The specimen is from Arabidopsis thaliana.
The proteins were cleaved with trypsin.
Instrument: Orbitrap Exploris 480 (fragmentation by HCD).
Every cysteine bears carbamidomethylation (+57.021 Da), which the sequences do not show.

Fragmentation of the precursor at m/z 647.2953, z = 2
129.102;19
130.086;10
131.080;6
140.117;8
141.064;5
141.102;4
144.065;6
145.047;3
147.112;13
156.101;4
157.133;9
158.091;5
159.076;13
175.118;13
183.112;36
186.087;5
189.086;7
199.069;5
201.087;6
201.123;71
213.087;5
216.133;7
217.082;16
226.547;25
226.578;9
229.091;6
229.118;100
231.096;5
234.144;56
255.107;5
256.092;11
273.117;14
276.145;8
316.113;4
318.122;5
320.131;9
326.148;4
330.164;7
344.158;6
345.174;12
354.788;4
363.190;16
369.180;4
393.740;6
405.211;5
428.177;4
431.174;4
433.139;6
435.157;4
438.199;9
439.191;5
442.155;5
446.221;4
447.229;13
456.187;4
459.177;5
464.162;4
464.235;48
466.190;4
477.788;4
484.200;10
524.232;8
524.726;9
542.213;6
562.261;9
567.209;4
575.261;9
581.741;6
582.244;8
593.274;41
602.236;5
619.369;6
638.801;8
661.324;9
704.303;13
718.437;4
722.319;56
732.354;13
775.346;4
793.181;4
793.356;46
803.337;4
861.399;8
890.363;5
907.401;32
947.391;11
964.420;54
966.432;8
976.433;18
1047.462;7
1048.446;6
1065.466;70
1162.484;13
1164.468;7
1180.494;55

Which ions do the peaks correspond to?
y1 147.112, y2 234.144, y3 363.190, y4 464.235, y5 593.274, y6 722.319, y7 793.356, y8 907.401, y9 964.420, y10 1065.466, y11 1180.494, b2 229.118, b3 330.164, y1-H2O 129.102, y1-NH3 130.086, y2-H2O 216.133, y3-H2O 345.174, y4-H2O 446.221, y5-H2O 575.261, y6-H2O 704.303, y7-H2O 775.346, y9-NH3 947.391, y10-H2O 1047.462, y10-NH3 1048.446, y10-H2O²⁺ 524.232, y10-NH3²⁺ 524.726, y11-H2O 1162.484, y11-H2O²⁺ 581.741, b4-H2O 369.180, b5-NH3 484.200, a2 201.123, int. TG-CO 131.080, int. TG-H2O 141.064, int. NA-CO 158.091, int. TG 159.076, int. NA 186.087, int. DT-CO 189.086, int. DT-H2O 199.069, int. AE 201.087, int. ET-H2O 213.087, int. DT 217.082, int. ET 231.096, int. TGN-H2O 255.107, int. TGN 273.117, int. TGNA 344.158, int. AEET 431.174, y11-H2O²⁺ 13C 582.244

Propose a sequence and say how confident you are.
- IDTGNAEETESK: very strong, 99%

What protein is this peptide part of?
Inactive protein RESTRICTED TEV MOVEMENT 1 (RTM1, D9UBG0), residues 159 to 170 (shared; other genes: 1).

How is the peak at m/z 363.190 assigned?
The peak at m/z 363.190 is y3: the last 3 residues (ESK), charge 1+.

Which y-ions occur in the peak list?
y1, y2, y3, y4, y5, y6, y7, y8, y9, y10 and y11.

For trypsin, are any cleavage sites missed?
The peptide contains none.